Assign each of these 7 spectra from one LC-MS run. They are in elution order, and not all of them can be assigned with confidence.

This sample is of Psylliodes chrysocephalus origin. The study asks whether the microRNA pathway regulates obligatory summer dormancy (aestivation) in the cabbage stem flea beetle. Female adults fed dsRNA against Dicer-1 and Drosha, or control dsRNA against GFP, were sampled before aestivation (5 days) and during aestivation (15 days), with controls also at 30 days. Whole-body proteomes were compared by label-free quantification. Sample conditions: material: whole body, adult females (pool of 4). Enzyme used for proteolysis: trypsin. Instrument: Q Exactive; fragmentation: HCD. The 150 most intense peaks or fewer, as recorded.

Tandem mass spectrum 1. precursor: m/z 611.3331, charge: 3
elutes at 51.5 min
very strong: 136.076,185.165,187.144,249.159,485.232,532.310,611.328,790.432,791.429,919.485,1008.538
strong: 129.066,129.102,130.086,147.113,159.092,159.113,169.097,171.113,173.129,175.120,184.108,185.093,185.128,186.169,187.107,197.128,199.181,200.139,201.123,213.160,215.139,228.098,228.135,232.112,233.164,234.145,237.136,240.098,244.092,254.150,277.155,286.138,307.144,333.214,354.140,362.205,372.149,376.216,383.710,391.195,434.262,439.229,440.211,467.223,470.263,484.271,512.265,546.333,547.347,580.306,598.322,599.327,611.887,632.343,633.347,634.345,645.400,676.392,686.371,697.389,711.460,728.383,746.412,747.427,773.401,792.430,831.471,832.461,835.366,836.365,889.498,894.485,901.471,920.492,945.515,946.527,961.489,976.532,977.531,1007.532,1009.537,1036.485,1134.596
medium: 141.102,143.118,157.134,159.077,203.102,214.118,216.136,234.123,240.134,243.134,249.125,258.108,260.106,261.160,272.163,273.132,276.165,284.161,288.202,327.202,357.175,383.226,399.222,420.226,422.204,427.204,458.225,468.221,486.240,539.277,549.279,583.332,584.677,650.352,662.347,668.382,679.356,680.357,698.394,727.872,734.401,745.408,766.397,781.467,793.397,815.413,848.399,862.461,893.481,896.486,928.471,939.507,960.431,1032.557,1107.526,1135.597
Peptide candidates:
* EQNIIVSASVNEITVSK at M+1, probability 99%
Share of listed intensity explained: 25%
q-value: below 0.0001
Order not fixed by the main ion series: E1-Q2, S7-A8
Peak assignments: 129.102 [y1-H2O] | 130.086 [y1-NH3] | 147.113 [y1] | 216.136 [y2-H2O] | 234.145 [y2] | 240.098 [b2-H2O] | 258.108 [b2] | 333.214 [y3] | 354.140 [b3-H2O] | 357.175 [internal-NEI] | 372.149 [b3] | 434.262 [y4] | 458.225 [internal-NEIT] | 467.223 [b4-H2O] | 485.232 [b4] | 486.240 [b4 M+1] | 547.347 [y5] | 580.306 [b5-H2O] | 598.322 [b5] | 599.327 [b5 M+1] | 676.392 [y6] | 697.389 [b6] | 698.394 [b6 M+1] | 773.401 [y7-NH3] | 790.432 [y7] | 791.429 [y7 M+1] | 792.430 [y7 M+2] | 889.498 [y8] | 976.532 [y9] | 977.531 [y9 M+1] | 1134.596 [y11] | 1135.597 [y11 M+1]

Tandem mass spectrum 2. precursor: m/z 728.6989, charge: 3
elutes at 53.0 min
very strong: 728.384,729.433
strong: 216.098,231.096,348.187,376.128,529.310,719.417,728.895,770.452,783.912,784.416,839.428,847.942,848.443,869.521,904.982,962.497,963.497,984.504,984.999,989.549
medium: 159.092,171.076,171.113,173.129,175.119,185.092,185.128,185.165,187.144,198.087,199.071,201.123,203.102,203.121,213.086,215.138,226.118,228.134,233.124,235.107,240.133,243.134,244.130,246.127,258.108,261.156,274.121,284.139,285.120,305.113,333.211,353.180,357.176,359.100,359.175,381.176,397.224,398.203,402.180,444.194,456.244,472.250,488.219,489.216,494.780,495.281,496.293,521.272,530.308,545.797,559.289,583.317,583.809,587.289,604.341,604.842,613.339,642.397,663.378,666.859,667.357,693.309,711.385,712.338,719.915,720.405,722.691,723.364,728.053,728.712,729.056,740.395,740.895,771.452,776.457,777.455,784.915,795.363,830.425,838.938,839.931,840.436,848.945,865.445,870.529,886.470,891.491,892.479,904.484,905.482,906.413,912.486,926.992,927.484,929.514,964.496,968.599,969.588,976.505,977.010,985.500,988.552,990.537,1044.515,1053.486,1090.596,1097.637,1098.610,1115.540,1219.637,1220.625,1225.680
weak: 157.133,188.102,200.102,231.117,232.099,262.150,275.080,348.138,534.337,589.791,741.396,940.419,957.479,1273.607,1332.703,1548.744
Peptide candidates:
* TNC(+57.02)IQSFIEKPQEFISNK at M+1, probability 99%
Share of listed intensity explained: 32%
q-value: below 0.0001
Order not fixed by the main ion series: T1-N2, Q12-I15, N17-K18
Peak assignments: 188.102 [a2] | 198.087 [b2-H2O] | 199.071 [b2-NH3] | 216.098 [b2] | 244.130 [y2-NH3] | 261.156 [y2] | 348.138 [a3] | 348.187 [y3] | 359.100 [b3-NH3] | 376.128 [b3] | 402.180 [internal-C(+57.02)IQ] | 489.216 [b4] | 545.797 [y9²⁺] | 666.859 [y11²⁺] | 667.357 [y11²⁺ M+1] | 722.691 [parent-NH3³⁺] | 740.395 [y12²⁺] | 740.895 [y12²⁺ M+1] | 741.396 [y12²⁺ M+2] | 783.912 [y13²⁺] | 784.416 [y13²⁺ M+1] | 784.915 [y13²⁺ M+2] | 838.938 [y14-H2O²⁺] | 839.428 [y14-NH3²⁺] | 839.931 [y14-NH3²⁺ M+1] | 840.436 [y14-NH3²⁺ M+2] | 847.942 [y14²⁺] | 848.443 [y14²⁺ M+1] | 848.945 [y14²⁺ M+2] | 865.445 [y7] | 904.484 [y15²⁺] | 904.982 [y15²⁺ M+1] | 905.482 [y15²⁺ M+2] | 962.497 [y8] | 963.497 [y8 M+1] | 964.496 [y8 M+2] | 984.504 [y16²⁺] | 984.999 [y16²⁺ M+1] | 985.500 [y16²⁺ M+2] | 1090.596 [y9] | 1219.637 [y10] | 1332.703 [y11]

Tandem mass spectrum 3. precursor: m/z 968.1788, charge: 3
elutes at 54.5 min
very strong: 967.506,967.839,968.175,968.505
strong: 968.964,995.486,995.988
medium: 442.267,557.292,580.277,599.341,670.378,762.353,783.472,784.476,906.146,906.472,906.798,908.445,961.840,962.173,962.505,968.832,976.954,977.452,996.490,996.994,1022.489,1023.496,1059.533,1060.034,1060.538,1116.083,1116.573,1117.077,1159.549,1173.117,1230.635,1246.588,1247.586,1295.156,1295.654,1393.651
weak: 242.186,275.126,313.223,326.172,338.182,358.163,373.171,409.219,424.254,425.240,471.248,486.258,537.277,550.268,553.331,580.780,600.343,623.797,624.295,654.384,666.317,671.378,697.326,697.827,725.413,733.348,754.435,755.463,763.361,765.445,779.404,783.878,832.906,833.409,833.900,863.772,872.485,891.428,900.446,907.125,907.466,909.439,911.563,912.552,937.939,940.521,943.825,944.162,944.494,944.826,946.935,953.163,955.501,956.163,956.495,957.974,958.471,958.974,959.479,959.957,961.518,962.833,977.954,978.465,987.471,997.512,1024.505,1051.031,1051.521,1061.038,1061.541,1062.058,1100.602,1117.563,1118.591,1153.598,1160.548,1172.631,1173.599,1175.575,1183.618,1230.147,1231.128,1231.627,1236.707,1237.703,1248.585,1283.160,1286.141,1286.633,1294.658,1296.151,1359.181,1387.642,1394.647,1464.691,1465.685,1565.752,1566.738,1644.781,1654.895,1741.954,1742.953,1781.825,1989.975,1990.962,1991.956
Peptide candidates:
* ALKEDLIKPLDVTAFSHNELEQAYR at M+2, probability 99%
Share of listed intensity explained: 77%
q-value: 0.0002
Order not fixed by the main ion series: L2-K3, P9-D11, Y24-R25
Peak assignments: 242.186 [internal-LK] | 313.223 [b3] | 326.172 [internal-PLD] | 338.182 [y2] | 358.163 [internal-EDL] | 373.171 [internal-KED] | 409.219 [y3] | 424.254 [b4-H2O] | 425.240 [b4-NH3] | 442.267 [b4] | 471.248 [internal-EDLI] | 486.258 [internal-LKED] | 537.277 [y4] | 557.292 [b5] | 580.277 [y9²⁺] | 580.780 [y9²⁺ M+1] | 623.797 [y10²⁺] | 624.295 [y10²⁺ M+1] | 666.317 [y5] | 670.378 [b6] | 671.378 [b6 M+1] | 697.326 [y11²⁺] | 697.827 [y11²⁺ M+1] | 754.435 [b14²⁺] | 755.463 [a7] | 765.445 [b7-H2O] | 779.404 [y6] | 783.472 [b7] | 784.476 [b7 M+1] | 832.906 [y14²⁺] | 833.409 [y14²⁺ M+1] | 891.428 [y7-NH3] | 908.445 [y7] | 911.563 [b8] | 943.825 [y24³⁺] | 944.162 [y24³⁺ M+1] | 944.494 [y24³⁺ M+2] | 944.826 [y24³⁺ M+3] | 961.518 [parent-H2O³⁺] | 961.840 [parent-NH3³⁺] | 962.173 [parent-NH3³⁺ M+1] | 962.505 [parent-NH3³⁺ M+2] | 962.833 [parent-NH3³⁺ M+3] | 967.506 [parent³⁺] | 967.839 [parent³⁺ M+1] | 968.175 [parent³⁺ M+2] | 968.505 [parent³⁺ M+3] | 995.486 [y17²⁺] | 995.988 [y17²⁺ M+1] | 996.490 [y17²⁺ M+2] | 996.994 [y17²⁺ M+3] | 1022.489 [y8] | 1023.496 [y8 M+1] | 1024.505 [y8 M+2] | 1051.031 [y18-NH3²⁺] | 1059.533 [y18²⁺] | 1060.034 [y18²⁺ M+1] | 1060.538 [y18²⁺ M+2] | 1061.038 [y18²⁺ M+3] | 1116.083 [y19²⁺] | 1159.549 [y9] | 1160.548 [y9 M+1] | 1172.631 [y20²⁺] | 1230.147 [y21²⁺] | 1236.707 [b11] | 1237.703 [b11 M+1] | 1246.588 [y10] | 1247.586 [y10 M+1] | 1248.585 [y10 M+2] | 1286.141 [y22-NH3²⁺] | 1286.633 [y22-NH3²⁺ M+1] | 1294.658 [y22²⁺] | 1295.156 [y22²⁺ M+1] | 1295.654 [y22²⁺ M+2] | 1296.151 [y22²⁺ M+3] | 1393.651 [y11] | 1394.647 [y11 M+1] | 1464.691 [y12] | 1465.685 [y12 M+1] | 1565.752 [y13] | 1741.954 [b16] | 1742.953 [b16 M+1] | 1989.975 [y17] | 1990.962 [y17 M+1] | 1991.956 [y17 M+2]

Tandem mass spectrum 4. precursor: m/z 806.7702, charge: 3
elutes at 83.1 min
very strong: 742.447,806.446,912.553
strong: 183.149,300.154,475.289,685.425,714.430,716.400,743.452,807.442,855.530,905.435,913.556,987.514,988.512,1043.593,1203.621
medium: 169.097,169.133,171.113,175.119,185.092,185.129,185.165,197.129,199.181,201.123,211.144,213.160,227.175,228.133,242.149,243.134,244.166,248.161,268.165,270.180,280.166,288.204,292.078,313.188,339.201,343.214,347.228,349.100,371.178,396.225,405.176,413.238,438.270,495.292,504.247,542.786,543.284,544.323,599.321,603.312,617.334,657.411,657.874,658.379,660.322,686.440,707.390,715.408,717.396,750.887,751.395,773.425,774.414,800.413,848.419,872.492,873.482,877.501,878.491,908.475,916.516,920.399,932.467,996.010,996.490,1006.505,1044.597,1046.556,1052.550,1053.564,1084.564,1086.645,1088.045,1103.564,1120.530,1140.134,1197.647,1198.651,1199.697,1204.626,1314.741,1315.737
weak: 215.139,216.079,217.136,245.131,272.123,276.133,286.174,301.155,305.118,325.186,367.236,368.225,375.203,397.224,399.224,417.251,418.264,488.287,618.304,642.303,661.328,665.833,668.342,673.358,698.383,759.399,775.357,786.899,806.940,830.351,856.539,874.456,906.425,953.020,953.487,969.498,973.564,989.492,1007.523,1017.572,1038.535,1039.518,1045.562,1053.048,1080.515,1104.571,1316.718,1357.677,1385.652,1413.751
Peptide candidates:
* IVGFAEVGVDP(+15.99)LC(+57.02)MGIGPIGAVTK at M+2, probability 85%
* IVGFAEVGVDPLC(+57.02)M(+15.99)GIGPIGAVTK at M+2, probability 5%
Share of listed intensity explained: 51%
Order not fixed by the main ion series: I1-V2, P18-I19, T23-K24
Peak assignments (top candidate): 171.113 [internal-GI] | 183.149 [internal-PI-CO] | 185.165 [a2] | 201.123 [y4-NH3²⁺] | 211.144 [internal-PI] | 213.160 [b2] | 228.133 [internal-GIG] | 242.149 [internal-IGA] | 248.161 [y2] | 268.165 [internal-IGP] | 270.180 [b3] | 272.123 [internal-GVD] | 276.133 [internal-GFA] | 286.174 [y6-NH3²⁺] | 292.078 [internal-C(+57.02)M] | 300.154 [internal-AEV] | 301.155 [internal-AEV M+1] | 325.186 [internal-GIGP] | 339.201 [internal-PIGA] | 343.214 [y7²⁺] | 347.228 [y3] | 349.100 [internal-C(+57.02)MG] | 375.203 [internal-VGFA] | 405.176 [internal-GFAE] | 417.251 [b4] | 418.264 [y4] | 438.270 [internal-PIGAV] | 475.289 [y5] | 488.287 [b5] | 599.321 [b6-H2O] | 617.334 [b6] | 685.425 [y7] | 698.383 [b7-H2O] | 716.400 [b7] | 742.447 [y8] | 743.452 [y8 M+1] | 773.425 [b8] | 800.413 [parent-NH3³⁺] | 855.530 [y9] | 856.539 [y9 M+1] | 872.492 [b9] | 912.553 [y10] | 913.556 [y10 M+1] | 969.498 [b10-H2O] | 987.514 [b10] | 988.512 [b10 M+1] | 1043.593 [y11] | 1044.597 [y11 M+1] | 1203.621 [y12] | 1204.626 [y12 M+1] | 1316.718 [y13]

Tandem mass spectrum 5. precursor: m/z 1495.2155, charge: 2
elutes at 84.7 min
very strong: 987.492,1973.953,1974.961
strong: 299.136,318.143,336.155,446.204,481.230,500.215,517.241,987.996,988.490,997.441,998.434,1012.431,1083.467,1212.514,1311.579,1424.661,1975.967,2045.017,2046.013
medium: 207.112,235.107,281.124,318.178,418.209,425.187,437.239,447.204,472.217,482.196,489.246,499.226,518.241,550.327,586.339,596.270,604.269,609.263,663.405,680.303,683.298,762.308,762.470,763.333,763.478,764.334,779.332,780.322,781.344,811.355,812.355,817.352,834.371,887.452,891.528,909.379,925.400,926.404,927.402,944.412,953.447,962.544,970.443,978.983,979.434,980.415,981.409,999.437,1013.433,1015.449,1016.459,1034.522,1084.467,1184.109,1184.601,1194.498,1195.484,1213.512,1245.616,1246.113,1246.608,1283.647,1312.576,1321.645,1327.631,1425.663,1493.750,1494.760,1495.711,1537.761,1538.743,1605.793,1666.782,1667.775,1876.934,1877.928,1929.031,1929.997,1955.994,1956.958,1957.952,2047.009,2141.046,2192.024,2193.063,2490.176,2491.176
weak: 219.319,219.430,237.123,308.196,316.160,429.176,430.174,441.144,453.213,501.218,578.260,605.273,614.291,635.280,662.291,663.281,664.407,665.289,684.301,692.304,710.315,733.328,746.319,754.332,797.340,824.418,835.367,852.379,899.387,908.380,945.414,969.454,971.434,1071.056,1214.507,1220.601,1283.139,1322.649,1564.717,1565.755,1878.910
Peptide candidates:
* SFTYPSNFAPPLEILVEASNGASDYGNK at M+1, probability 99%
Share of listed intensity explained: 54%
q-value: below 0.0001
Order not fixed by the main ion series: S1-F2, P11-L12, A22-Y25, G26-K28
Peak assignments: 207.112 [a2] | 235.107 [b2] | 281.124 [internal-PSN-H2O] | 299.136 [internal-PSN] | 308.196 [internal-PPL] | 318.143 [b3-H2O] | 318.178 [y3] | 336.155 [b3] | 437.239 [internal-PPLE] | 446.204 [internal-PSNF] | 447.204 [internal-PSNF M+1] | 517.241 [internal-PSNFA] | 518.241 [internal-PSNFA M+1] | 578.260 [b5-H2O] | 596.270 [b5] | 614.291 [internal-PSNFAP] | 663.405 [internal-PPLEIL] | 664.407 [internal-PPLEIL M+1] | 665.289 [b6-H2O] | 683.298 [b6] | 684.301 [b6 M+1] | 754.332 [y7] | 779.332 [b7-H2O] | 780.322 [b7-NH3] | 797.340 [b7] | 811.355 [y8] | 812.355 [y8 M+1] | 908.380 [y9-NH3] | 909.379 [y9-NH3 M+1] | 925.400 [y9] | 926.404 [b8-H2O] | 927.402 [b8-H2O M+1] | 944.412 [b8] | 945.414 [b8 M+1] | 978.983 [y19-NH3²⁺] | 987.492 [y19²⁺] | 987.996 [y19²⁺ M+1] | 988.490 [y19²⁺ M+2] | 997.441 [b9-H2O] | 1012.431 [y10] | 1013.433 [y10 M+1] | 1015.449 [b9] | 1016.459 [b9 M+1] | 1083.467 [y11] | 1084.467 [y11 M+1] | 1194.498 [y12-H2O] | 1195.484 [y12-NH3] | 1212.514 [y12] | 1213.512 [y12 M+1] | 1214.507 [y12 M+2] | 1245.616 [y24²⁺] | 1246.113 [y24²⁺ M+1] | 1246.608 [y24²⁺ M+2] | 1311.579 [y13] | 1312.576 [y13 M+1] | 1424.661 [y14] | 1425.663 [y14 M+1] | 1537.761 [y15] | 1666.782 [y16] | 1667.775 [y16 M+1] | 1876.934 [y18] | 1877.928 [y18 M+1] | 1956.958 [y19-NH3] | 1957.952 [y19-NH3 M+1] | 2045.017 [y20] | 2046.013 [y20 M+1] | 2047.009 [y20 M+2]

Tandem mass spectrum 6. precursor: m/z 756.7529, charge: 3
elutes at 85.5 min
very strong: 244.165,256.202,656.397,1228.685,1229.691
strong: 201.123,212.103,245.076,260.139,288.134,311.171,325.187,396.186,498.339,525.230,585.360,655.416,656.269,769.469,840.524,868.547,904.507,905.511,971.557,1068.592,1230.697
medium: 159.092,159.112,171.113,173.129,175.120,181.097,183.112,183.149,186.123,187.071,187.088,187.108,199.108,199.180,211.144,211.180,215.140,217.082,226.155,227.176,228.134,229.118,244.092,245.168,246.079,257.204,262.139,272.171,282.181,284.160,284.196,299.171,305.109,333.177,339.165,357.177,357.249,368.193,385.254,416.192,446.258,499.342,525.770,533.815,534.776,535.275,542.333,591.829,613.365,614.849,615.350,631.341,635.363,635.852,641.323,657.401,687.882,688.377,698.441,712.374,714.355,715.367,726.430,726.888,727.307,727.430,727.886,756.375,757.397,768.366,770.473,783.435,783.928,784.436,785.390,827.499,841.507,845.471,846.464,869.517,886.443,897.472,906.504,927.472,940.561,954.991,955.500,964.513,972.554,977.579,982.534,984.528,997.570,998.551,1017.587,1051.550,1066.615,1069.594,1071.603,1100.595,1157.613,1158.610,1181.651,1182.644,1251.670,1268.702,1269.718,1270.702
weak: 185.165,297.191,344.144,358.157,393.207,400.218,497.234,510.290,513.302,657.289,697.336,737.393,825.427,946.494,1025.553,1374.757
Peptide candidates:
* TWQANLATISLAENVINAIPK at M+1, probability 98%
Share of listed intensity explained: 16%
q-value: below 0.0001
Order not fixed by the main ion series: T1-W2, A4-L6, S10-L11, E13-V15, N17-A18, P20-K21
Peak assignments: 159.092 [immonium W] | 226.155 [y2-H2O] | 244.165 [y2] | 245.168 [y2 M+1] | 260.139 [a2] | 288.134 [b2] | 357.249 [y3] | 416.192 [b3] | 542.333 [y5] | 655.416 [y6] | 697.336 [b6-NH3] | 714.355 [b6] | 757.397 [a7] | 768.366 [b7-NH3] | 785.390 [b7] | 886.443 [b8] | 997.570 [y9] | 1068.592 [y10] | 1069.594 [y10 M+1] | 1181.651 [b11-H2O] | 1268.702 [y12]

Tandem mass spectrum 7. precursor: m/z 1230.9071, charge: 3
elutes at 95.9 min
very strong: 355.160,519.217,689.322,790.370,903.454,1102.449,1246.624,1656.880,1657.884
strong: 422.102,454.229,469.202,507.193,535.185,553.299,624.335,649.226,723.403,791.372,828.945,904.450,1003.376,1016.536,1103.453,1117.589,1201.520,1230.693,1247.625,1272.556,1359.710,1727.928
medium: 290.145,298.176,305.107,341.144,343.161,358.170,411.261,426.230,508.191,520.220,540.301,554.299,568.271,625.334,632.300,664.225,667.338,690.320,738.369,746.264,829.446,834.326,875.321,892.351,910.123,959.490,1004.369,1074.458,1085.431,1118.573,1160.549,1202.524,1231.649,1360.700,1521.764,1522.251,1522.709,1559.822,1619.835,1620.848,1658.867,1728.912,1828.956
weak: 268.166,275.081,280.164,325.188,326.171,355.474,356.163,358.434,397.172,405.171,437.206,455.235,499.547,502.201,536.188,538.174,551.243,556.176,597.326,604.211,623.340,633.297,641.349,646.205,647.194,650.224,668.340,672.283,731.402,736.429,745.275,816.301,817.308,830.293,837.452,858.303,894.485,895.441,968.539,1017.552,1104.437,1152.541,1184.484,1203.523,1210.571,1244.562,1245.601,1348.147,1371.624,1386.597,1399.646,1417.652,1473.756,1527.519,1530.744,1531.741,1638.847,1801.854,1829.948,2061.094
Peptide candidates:
* C(+39.99)YDINPEQVVAVGC(+57.02)NC(+57.02)TAPSLIETLITGINDDR, probability 70%
Peak assignments: 275.081 [internal-C(+57.02)N] | 280.164 [internal-PSL-H2O] | 290.145 [y2] | 298.176 [internal-PSL] | 325.188 [internal-INP] | 341.144 [internal-NPE] | 343.161 [internal-DIN] | 355.160 [internal-PEQ] | 356.163 [internal-PEQ M+1] | 405.171 [y3] | 411.261 [internal-PSLI] | 422.102 [b3] | 454.229 [internal-INPE] | 455.235 [internal-INPE M+1] | 469.202 [internal-NPEQ] | 507.193 [a4] | 519.217 [y4] | 520.220 [y4 M+1] | 535.185 [b4] | 536.188 [b4 M+1] | 540.301 [internal-PSLIE] | 553.299 [internal-PEQVV] | 554.299 [internal-PEQVV M+1] | 624.335 [internal-PEQVVA] | 625.334 [internal-PEQVVA M+1] | 632.300 [y5] | 641.349 [internal-PSLIET] | 649.226 [b5] | 650.224 [b5 M+1] | 689.322 [y6] | 690.320 [y6 M+1] | 790.370 [y7] | 791.372 [y7 M+1] | 828.945 [y15²⁺] | 829.446 [y15²⁺ M+1] | 858.303 [b7-NH3] | 875.321 [b7] | 903.454 [y8] | 904.450 [y8 M+1] | 1003.376 [b8] | 1016.536 [y9] | 1074.458 [a9] | 1085.431 [b9-NH3] | 1102.449 [b9] | 1103.453 [b9 M+1] | 1117.589 [y10] | 1160.549 [y21²⁺] | 1184.484 [b10-NH3] | 1201.520 [b10] | 1202.524 [b10 M+1] | 1203.523 [b10 M+2] | 1244.562 [a11] | 1245.601 [y23²⁺] | 1246.624 [y11] | 1247.625 [y11 M+1] | 1272.556 [b11] | 1359.710 [y12] | 1371.624 [b12] | 1521.764 [y28²⁺] | 1559.822 [y14] | 1656.880 [y15] | 1657.884 [y15 M+1] | 1727.928 [y16] | 1828.956 [y17] | 1829.948 [y17 M+1]